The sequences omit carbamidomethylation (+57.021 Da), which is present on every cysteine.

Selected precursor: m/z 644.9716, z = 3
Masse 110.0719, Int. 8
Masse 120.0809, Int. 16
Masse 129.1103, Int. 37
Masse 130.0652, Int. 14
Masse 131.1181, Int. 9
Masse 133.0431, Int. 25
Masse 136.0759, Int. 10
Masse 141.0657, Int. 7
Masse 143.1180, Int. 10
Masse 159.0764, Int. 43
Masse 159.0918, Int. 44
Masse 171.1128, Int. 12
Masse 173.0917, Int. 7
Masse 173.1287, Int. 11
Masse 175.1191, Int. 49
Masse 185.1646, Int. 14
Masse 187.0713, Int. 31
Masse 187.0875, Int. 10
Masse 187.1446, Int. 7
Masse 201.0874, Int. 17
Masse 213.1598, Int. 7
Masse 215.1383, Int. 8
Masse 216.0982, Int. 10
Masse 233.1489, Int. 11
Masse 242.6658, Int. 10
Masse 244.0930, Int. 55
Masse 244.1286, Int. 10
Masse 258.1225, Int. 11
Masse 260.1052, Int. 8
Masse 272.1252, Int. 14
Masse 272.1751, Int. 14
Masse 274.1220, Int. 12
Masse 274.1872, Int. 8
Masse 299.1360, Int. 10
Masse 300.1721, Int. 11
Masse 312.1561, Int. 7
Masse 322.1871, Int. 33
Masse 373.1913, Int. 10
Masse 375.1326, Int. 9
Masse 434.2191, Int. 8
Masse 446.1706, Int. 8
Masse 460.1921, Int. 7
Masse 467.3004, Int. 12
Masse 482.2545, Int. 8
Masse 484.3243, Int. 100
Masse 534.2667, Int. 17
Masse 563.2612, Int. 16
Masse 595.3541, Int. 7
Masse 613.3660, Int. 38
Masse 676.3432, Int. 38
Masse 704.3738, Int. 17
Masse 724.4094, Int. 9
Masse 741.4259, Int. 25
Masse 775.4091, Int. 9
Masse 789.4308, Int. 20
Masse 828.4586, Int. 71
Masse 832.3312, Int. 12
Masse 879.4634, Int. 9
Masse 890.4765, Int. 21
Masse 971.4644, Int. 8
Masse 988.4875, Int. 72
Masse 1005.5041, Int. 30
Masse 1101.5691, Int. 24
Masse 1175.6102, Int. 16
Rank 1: DAGMAEAWLCSQEPLVR
Conf.: secure, 99%
PTMs: only the fixed ones
Theoretical neutral mass: 1931.8870 Da
Precursor mass error: +3.1 ppm
Explained intensity: 61%
Bond coverage: 12 of 16
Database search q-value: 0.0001
From protein: Spectrin beta chain, non-erythrocytic 2 (SPTBN2, O15020)
Protein positions: 2021-2037
Measured neutral mass: 1931.893 Da
Residues whose order the peaks leave open: D1-A2, E6-W8, P14-L15
Ions assigned: {"imm C(cam)": 133.0431, "a2": 159.0764, "imm W": 159.0918, "internal AE-CO": 173.0917, "y1": 175.1191, "b2": 187.0713, "internal AE": 201.0874, "a3": 216.0982, "y4++": 242.6658, "b3": 244.0930, "internal AW": 258.1225, "internal AGM": 260.1052, "internal AEA": 272.1252, "internal WL-CO": 272.1751, "internal LC": 274.1220, "y2": 274.1872, "internal WL": 300.1721, "b4": 375.1326, "b5": 446.1706, "y4-NH3": 467.3004, "y4": 484.3243, "y5-H2O": 595.3541, "y5": 613.3660, "y6": 741.4259, "y7": 828.4586, "b8": 832.3312, "y8-NH3": 971.4644, "y8": 988.4875, "y9": 1101.5691}
Probable co-eluting peptide: VICLVGAGISTSAGIPDFR (3+, m/z 645.01): b2 213.1598, y2 322.1871, b3 373.1913, y4 534.2667, y6 704.3738, y7 775.4091

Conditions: The sample is from Homo sapiens. Sample details: material: brain tissue, entorhinal cortex; clinical group: Alzheimer's disease (Braak stage III-IV); extract: NAS-d3 chemical acetylation, unenriched peptides (global proteome and acetylome). Enzyme: trypsin. The instrument in this experiment was Q Exactive HF; ions were fragmented by HCD.